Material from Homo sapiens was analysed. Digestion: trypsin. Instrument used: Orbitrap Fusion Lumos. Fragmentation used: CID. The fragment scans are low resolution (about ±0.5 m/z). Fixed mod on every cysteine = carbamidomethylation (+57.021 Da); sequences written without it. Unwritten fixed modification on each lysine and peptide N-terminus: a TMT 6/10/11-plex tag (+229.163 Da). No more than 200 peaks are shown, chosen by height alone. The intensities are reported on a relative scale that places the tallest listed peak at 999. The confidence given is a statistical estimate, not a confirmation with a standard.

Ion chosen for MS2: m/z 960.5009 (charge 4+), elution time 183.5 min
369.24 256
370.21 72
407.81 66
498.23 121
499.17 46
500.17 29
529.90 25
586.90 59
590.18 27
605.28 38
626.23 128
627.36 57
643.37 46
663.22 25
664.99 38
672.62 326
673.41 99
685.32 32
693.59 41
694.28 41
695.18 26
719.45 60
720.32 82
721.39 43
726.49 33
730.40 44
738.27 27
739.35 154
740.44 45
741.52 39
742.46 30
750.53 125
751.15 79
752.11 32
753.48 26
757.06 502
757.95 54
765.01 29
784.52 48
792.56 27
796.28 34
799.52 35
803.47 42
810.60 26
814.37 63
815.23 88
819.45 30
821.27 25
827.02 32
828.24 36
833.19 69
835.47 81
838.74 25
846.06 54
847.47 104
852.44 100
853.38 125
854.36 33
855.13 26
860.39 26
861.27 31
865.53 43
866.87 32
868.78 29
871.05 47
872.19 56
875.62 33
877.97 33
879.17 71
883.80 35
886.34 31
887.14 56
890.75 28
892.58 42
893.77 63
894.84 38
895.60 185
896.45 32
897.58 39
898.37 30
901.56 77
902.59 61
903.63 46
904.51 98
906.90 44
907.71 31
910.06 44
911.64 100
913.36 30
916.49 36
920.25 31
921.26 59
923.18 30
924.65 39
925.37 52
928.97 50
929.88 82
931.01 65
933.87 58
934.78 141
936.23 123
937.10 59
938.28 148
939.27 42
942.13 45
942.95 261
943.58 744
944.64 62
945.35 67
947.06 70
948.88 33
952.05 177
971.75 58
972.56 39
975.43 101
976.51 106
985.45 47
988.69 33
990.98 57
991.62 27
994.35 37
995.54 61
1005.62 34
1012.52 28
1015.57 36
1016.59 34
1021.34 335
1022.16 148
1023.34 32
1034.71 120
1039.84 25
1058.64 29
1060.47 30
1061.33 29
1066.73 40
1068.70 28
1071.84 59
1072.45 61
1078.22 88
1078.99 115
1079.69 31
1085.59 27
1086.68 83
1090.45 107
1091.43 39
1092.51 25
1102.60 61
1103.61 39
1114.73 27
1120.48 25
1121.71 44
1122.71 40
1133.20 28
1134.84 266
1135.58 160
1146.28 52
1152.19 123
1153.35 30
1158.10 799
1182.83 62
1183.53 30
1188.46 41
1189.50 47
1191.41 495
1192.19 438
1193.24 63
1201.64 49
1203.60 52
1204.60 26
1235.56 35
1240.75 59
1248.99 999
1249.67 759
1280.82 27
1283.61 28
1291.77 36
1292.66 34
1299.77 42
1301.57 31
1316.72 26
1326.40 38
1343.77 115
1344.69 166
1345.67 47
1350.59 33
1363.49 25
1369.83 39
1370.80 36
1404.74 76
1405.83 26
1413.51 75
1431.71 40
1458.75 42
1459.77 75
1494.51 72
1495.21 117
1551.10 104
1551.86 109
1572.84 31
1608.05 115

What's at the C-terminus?
Arginine, symbol R.

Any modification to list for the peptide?
Modifications to report: none.

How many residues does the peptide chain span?
32 residues.

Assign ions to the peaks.
1248.99	b20²⁺
1191.41	b19²⁺
1021.34	b16²⁺
672.62	y12²⁺
1134.84	b18²⁺
369.24	y3
739.35	y6
626.23	y5
750.53	b11²⁺
936.23	b14²⁺
498.23	y4
1343.77	y12
1551.10	b26²⁺
852.44	y7
1078.22	b17²⁺
835.47	y7-NH3
370.21	y3+i
1102.60	y9
627.36	y5+i
1189.50	y10
499.17	y4+i
740.44	y6+i
1458.75	y13
1103.61	y9+i

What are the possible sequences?
REDAITQQNTIQNEAVNLLDPGSSYLLQEPPR, probability 99%

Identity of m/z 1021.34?
The peak at m/z 1021.34 comes from b16²⁺, that is, the first 16 residues (REDAITQQNTIQNEAV), charge 2+.

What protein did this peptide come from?
PRKC apoptosis WT1 regulator protein (PAWR, Q96IZ0), residues 189 to 220.

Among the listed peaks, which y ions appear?
y3, y4, y5, y6, y7, y9, y10, y12 and y13.